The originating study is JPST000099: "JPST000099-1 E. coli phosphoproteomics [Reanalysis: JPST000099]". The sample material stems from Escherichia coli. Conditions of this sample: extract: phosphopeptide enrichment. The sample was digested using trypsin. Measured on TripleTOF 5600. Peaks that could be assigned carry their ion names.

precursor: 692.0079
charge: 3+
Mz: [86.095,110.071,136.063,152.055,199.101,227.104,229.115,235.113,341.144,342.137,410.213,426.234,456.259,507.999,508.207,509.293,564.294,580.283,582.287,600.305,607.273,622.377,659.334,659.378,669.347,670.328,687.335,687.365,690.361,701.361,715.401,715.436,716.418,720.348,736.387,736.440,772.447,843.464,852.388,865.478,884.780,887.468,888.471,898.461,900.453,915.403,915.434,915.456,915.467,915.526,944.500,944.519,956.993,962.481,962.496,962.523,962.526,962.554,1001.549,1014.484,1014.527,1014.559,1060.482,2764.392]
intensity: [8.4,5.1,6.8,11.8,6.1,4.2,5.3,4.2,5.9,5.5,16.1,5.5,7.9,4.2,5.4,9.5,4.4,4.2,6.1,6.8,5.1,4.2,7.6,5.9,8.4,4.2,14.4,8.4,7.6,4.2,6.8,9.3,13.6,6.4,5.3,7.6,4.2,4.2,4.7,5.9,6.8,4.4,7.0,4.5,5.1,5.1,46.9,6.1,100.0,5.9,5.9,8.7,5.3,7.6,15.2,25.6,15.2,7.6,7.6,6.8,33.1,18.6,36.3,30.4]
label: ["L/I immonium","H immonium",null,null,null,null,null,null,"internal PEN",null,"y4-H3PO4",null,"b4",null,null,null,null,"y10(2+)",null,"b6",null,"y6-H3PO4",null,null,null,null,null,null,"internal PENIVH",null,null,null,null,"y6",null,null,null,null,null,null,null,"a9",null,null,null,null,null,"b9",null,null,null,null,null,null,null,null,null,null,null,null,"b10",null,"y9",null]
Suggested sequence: RGIEGSSLDVPENIVHS(ph)GK
Confidence: 90%
Theoretical neutral mass: 2072.9892 Da; Mass error: +6.1 ppm; Explained intensity: 22%; From protein: Nucleotide-binding protein YajQ (yajQ, P0A8E9); Residues: 72-90; Taxon: Escherichia coli